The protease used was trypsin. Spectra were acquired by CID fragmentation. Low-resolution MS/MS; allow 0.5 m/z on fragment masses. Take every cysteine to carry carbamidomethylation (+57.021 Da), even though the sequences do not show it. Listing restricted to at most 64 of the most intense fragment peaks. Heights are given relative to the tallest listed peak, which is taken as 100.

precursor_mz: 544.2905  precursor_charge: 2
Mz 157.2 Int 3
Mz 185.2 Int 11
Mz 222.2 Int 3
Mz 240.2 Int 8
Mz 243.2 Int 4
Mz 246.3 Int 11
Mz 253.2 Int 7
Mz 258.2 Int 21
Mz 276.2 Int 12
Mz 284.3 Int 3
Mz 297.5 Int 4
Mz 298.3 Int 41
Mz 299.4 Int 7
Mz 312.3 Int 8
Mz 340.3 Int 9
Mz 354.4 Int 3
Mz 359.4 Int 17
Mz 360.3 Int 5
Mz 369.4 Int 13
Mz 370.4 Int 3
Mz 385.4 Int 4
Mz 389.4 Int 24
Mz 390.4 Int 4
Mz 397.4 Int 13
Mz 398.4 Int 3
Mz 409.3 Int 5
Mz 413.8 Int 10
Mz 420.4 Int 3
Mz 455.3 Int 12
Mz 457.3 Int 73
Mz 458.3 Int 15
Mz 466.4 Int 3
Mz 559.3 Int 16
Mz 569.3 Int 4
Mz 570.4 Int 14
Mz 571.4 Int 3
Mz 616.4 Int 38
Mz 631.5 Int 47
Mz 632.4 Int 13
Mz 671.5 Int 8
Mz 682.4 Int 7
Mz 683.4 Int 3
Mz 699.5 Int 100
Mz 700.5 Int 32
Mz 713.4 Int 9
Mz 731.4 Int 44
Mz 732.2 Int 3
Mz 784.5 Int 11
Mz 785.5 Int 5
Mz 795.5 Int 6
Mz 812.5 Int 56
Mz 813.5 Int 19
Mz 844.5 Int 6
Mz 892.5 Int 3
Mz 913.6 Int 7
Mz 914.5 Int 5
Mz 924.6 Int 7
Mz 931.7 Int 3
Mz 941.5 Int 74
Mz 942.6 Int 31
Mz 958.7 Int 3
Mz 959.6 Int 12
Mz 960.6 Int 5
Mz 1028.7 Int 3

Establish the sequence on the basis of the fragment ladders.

The precursor ion at m/z 544.2905 carries charge 2+, so its neutral mass is 1086.566 Da.

For the y series, read from the C-terminus and start from water plus a proton (19.018):
y2 276.2: +257.2 = possibly A + W, or C(+57.02) + P, or E + K/Q, or R + T
y3 389.4: +113.2 = L/I
y5 631.5: +242.1 = possibly E + L/I, or K/Q + N
y ion 931.7: +300.2 = possibly H + Y, or N + W
MH+ exceeds the last y ion by 155.9, corresponding to R

Series: b; read from: N-terminus; start: a proton (1.007):
b ion 457.3: +456.3 = a gap that this step does not resolve
b ion 570.4: +113.1 = L/I
b ion 699.5: +129.1 = E
b ion 812.5: +113.0 = L/I
b ion 941.5: +129.0 = E
Spacing between the final b ion and MH+ minus water: 128.1 = K/Q

From these steps alone: R[gap 300.2]LELE(K/Q). Read L as L or I.

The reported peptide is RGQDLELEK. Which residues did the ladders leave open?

GQD accounts for the 300.2 gap (calc. 300.107).
The whole peptide comes to 1086.567 Da, against 1086.566 measured.

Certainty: 0.99
Fragment annotation:
258.2	y2-H2O
276.2	y2
389.4	y3
390.4	y3 isotope
457.3	b4
458.3	b4 isotope
466.4	y8++
570.4	b5
571.4	b5 isotope
631.5	y5
632.4	y5 isotope
671.5	a6
682.4	b6-NH3
683.4	b6-NH3 isotope
699.5	b6
700.5	b6 isotope
784.5	a7
795.5	b7-NH3
812.5	b7
813.5	b7 isotope
924.6	b8-NH3
931.7	y8
941.5	b8
942.6	b8 isotope